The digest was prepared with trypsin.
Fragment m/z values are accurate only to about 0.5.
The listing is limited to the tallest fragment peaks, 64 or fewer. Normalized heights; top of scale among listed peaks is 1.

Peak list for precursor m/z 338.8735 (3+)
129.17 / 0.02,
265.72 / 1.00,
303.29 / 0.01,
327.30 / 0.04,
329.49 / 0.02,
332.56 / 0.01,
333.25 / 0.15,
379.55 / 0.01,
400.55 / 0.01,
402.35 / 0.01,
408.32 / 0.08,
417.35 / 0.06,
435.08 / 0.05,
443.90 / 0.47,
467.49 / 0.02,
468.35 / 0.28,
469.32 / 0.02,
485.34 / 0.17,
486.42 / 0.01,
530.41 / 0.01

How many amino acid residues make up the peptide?
Residues: 9.

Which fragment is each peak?
y3 +NRK = 417.35 | y4 +I = 530.41 | y4++ = 265.72 | y7++ +GID = 408.32 | y8++ +A = 443.90 | b5 = 485.34 | b5-NH3 = 468.35 | p-H2O+++ = 333.25 | b5-NH3 isotope = 469.32 | b5 isotope = 486.42

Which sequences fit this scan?
KAGIDINRK, very strong

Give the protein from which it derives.
Large ribosomal subunit protein bL20 (rplT, A6QHL2), residues 85 to 93.

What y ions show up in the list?
y3, y4, y7 and y8.